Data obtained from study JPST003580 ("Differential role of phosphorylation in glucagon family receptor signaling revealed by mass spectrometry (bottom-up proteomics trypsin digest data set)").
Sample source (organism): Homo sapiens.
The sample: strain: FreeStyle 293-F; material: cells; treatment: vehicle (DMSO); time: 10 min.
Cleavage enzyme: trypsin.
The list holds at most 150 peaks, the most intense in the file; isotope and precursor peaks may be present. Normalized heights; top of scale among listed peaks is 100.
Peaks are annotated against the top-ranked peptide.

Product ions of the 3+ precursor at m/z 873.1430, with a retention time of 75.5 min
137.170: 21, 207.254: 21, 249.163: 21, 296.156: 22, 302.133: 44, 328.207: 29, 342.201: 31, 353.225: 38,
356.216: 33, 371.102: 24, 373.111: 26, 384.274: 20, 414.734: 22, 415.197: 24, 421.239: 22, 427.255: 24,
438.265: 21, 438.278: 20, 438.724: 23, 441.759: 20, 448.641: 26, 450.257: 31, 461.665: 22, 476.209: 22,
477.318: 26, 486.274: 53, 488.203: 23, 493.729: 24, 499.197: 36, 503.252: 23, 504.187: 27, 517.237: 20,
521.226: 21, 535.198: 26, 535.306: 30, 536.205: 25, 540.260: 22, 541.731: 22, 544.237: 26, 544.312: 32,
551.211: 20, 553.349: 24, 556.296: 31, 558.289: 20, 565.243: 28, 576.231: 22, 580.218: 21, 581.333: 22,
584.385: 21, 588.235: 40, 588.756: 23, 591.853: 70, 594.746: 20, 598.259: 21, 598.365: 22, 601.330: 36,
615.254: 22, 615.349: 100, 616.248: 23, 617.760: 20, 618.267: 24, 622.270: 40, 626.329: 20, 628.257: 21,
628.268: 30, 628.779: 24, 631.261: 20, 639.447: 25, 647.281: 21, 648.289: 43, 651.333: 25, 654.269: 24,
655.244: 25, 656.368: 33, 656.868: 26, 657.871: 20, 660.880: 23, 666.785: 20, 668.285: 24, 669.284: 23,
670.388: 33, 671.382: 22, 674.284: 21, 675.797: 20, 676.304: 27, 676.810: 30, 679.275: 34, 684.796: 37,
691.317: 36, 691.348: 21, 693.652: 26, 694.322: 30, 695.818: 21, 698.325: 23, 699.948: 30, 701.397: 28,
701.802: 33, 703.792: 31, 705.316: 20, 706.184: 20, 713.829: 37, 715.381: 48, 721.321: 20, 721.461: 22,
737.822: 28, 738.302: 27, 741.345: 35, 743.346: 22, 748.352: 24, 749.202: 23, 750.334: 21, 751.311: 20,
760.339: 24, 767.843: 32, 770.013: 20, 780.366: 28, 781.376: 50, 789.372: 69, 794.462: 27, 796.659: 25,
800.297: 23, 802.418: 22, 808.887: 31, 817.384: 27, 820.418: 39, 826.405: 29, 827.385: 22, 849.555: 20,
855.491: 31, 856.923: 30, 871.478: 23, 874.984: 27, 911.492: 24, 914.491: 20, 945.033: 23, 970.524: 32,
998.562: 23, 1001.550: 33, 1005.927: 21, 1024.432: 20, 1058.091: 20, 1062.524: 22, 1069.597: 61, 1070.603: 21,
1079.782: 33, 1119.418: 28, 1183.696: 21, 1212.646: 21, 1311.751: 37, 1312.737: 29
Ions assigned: y5 at 503.252 | b8 at 715.381 | b11 +LAA at 970.524 | b12 +V at 1069.597 | b14 +LE at 1311.751 | y9-18 at 911.492 | b12 M+1 at 1070.603
Assignment: VGAGAPVYLAAVLEYLTAEILELAGN
Probability correct: 60%